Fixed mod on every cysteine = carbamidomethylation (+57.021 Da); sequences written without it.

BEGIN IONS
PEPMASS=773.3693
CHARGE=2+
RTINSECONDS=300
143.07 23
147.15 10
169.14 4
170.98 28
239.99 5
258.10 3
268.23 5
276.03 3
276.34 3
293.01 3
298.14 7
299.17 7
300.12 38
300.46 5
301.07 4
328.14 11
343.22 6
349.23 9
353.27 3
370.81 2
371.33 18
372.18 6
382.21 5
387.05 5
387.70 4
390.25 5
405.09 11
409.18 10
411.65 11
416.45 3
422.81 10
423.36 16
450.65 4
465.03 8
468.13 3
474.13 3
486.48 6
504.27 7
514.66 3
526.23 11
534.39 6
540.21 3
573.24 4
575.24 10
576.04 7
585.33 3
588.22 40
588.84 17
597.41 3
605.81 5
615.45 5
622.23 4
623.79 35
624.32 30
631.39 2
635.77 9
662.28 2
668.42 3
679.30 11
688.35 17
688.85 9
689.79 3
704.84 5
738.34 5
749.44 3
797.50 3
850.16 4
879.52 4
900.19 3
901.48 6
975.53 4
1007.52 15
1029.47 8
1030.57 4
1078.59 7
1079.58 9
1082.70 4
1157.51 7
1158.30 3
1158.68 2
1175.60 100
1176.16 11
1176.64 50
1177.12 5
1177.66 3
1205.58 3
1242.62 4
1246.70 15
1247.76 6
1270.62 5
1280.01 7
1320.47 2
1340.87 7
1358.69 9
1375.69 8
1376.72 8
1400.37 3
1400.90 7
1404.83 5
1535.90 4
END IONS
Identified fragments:
147.15 → y(1) +K
276.34 → y(2) +E
405.09 → y(3) +E
534.39 → y(4) +E
662.28 → y(5) +K
749.44 → y(6) +S
1007.52 → y(8) +EE
1078.59 → y(9) +A
1175.60 → y(10) +P
588.22 → y(10)(2+)
1246.70 → y(11) +A
623.79 → y(11)(2+)
1375.69 → y(12) +E
688.35 → y(12)(2+)
170.98 → b(2) +AV
300.12 → b(3) +E
371.33 → b(4) +A
668.42 → b(7) +PAE
797.50 → b(8) +E
1270.62 → b(12)
635.77 → b(12)(2+)
258.10 → y(2)-H2O
1157.51 → y(10)-H2O
1358.69 → y(12)-NH3
353.27 → b(4)-H2O
143.07 → a(2)
343.22 → a(4)
1242.62 → a(12)
372.18 → b(4)+i
1247.76 → y(11)+i
1376.72 → y(12)+i
Sequence: AVEAPAEESKEEEK - 99%
Mods: none
Molecular formula: C64H104N16O28
Mass error: +2.2 ppm
Share of listed intensity explained: 49%
Bond coverage: 12 of 13
Protein match: 30S ribosomal protein S24e (Nmar_0535, A9A218)
Location: 132-145
Protein's organism: Nitrosopumilus maritimus
Observed mass: 1544.724 Da

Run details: The sample originates from Nitrosopumilus maritimus SCM1. Recorded for this sample: strain: SCM1; material: whole cells; medium: trace metal clean medium with 1 mM ammonia. The protease here was trypsin. Acquired on Orbitrap Fusion. Expect fragment mass errors of up to 0.5 m/z.